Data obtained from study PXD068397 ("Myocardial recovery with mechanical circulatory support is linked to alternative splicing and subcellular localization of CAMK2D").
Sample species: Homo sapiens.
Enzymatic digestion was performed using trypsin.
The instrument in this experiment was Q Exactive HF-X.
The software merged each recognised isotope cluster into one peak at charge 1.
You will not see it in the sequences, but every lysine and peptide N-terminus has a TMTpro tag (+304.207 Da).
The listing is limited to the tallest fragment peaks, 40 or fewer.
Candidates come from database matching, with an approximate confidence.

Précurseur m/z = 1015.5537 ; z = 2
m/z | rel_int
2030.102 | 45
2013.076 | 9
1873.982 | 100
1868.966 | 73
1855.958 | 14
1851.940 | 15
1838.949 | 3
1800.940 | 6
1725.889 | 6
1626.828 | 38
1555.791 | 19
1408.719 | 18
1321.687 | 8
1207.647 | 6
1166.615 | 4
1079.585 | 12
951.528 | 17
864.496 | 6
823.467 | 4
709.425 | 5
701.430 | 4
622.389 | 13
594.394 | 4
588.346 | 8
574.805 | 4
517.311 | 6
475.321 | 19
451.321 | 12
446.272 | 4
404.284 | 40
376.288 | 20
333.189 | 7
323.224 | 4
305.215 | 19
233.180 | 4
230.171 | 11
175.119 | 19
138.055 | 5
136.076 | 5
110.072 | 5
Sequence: VAFSNQQSYIAAISAR
Match probability: 99%
PTMs: only the fixed ones | Calculated mass: 2029.0917 Da | Precursor error: +0.6 ppm | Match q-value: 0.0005
Peak labels: {"y1": 175.119, "y3": 333.189, "y4": 446.272, "y5": 517.311, "y6": 588.346, "y7": 701.430, "y8": 864.496, "y11": 1207.647, "y12": 1321.687, "y13": 1408.719, "y14": 1555.791, "y15": 1626.828, "b1": 404.284, "b2": 475.321, "b3": 622.389, "b4": 709.425, "b5": 823.467, "b6": 951.528, "b7": 1079.585, "b8": 1166.615, "b15-NH3": 1838.949, "a1": 376.288, "a3": 594.394, "prec": 2030.102, "Imm-Y": 136.076, "cleaved tag": 305.215}